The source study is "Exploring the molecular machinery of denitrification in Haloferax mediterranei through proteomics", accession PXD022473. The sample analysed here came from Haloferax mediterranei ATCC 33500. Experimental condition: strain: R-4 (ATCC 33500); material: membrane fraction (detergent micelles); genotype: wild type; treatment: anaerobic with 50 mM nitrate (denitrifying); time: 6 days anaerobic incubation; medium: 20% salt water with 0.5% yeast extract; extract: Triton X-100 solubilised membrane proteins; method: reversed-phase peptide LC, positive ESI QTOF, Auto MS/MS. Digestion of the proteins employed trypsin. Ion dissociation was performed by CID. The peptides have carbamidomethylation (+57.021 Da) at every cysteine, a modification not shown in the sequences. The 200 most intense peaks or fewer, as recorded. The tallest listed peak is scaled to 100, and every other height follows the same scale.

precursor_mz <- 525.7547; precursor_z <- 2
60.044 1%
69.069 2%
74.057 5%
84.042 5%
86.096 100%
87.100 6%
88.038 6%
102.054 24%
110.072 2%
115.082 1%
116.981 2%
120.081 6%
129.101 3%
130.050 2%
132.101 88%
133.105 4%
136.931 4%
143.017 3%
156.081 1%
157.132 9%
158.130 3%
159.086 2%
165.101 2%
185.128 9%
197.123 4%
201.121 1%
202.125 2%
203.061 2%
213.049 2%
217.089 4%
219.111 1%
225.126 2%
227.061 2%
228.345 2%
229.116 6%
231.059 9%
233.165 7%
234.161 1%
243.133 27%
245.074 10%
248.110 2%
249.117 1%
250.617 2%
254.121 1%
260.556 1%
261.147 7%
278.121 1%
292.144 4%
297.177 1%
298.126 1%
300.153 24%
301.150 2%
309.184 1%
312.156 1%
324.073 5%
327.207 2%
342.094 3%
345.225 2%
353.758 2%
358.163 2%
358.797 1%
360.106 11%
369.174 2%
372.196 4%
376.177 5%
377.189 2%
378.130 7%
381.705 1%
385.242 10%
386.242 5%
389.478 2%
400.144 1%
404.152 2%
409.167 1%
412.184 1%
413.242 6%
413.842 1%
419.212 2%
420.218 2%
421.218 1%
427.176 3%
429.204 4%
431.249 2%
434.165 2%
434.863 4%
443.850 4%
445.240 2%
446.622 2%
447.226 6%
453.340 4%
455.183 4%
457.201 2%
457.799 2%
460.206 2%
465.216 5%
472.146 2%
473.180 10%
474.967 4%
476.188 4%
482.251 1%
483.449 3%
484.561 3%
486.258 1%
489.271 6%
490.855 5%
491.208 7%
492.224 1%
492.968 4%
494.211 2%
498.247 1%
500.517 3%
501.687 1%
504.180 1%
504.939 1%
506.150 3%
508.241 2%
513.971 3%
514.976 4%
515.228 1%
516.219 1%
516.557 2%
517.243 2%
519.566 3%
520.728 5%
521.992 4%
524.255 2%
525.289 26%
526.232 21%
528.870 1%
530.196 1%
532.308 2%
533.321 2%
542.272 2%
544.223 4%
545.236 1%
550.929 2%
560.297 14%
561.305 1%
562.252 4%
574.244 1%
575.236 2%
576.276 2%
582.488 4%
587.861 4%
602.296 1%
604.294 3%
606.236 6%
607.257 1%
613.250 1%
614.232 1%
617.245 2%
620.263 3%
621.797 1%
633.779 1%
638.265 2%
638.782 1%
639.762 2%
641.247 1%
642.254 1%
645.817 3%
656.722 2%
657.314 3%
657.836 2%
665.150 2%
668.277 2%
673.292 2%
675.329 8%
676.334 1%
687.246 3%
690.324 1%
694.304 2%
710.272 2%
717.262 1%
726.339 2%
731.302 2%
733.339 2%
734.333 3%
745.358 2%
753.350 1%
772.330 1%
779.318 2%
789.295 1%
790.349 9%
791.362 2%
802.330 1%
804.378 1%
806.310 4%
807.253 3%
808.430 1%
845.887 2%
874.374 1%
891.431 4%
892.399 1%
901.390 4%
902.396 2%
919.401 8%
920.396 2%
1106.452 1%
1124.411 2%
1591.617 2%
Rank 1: LADLFDDEL [almost certain, 99%]
PTMs: none | Monoisotopic mass: 1049.4917 Da | Mass error: +3.0 ppm | Backbone bonds with an ion: 7 of 8 | Source protein: Putative pterin-4-alpha-carbinolamine dehydratase (phhB, I3R6Z6) | Location: 83-91 | Organism: Haloferax mediterranei | Neutral mass: 1049.495 Da
Assignments:
86.096  L/I immonium
87.100  L/I immonium 13C
88.038  D immonium
102.054  E immonium
120.081  F immonium
132.101  y_1
133.105  y_1 13C
157.132  a_2
185.128  b_2
201.121  DL-CO internal
229.116  DL internal
231.059  DD internal
243.133  y_2-H2O
245.074  DE internal
261.147  y_2
300.153  b_3
358.163  y_3-H2O
376.177  y_3
378.130  FDD internal
385.242  a_4
386.242  a_4 13C
413.242  b_4
447.226  ADLF internal
473.180  y_4-H2O
491.208  y_4
517.243  p-NH3++
532.308  a_5
560.297  b_5
561.305  b_5 13C
620.263  y_5-H2O
638.265  y_5
657.314  b_6-H2O
675.329  b_6
676.334  b_6 13C
733.339  y_6-H2O
790.349  b_7
901.390  b_8-H2O
902.396  b_8-H2O 13C
919.401  b_8
920.396  b_8 13C